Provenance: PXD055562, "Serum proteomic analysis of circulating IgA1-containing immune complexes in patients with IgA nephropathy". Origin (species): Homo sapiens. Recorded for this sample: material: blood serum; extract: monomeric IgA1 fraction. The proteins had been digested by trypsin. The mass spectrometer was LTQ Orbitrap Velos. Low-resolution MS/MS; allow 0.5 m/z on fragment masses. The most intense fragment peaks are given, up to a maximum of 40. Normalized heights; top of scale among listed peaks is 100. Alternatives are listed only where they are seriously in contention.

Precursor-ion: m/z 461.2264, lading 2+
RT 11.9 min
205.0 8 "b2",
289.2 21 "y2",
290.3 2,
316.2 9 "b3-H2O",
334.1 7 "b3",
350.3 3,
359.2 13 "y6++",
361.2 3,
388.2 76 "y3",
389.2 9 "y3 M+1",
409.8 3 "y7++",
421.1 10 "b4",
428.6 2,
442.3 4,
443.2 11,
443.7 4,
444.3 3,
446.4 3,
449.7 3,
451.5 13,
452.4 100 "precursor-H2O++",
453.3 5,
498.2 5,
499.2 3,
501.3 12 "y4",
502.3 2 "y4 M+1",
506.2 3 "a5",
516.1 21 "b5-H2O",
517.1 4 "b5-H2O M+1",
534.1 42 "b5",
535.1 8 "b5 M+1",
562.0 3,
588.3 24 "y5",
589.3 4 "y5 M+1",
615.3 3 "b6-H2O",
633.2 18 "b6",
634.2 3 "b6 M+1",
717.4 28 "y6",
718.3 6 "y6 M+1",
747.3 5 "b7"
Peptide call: CTESLVNR, 99%
Modifications: none; Elemental formula: C36H64N12O14S; Calculated mass: 920.4386 Da; Share of listed intensity explained: 87%; Peptide ends: one end was not made by the enzyme; Residues the ladder does not order: none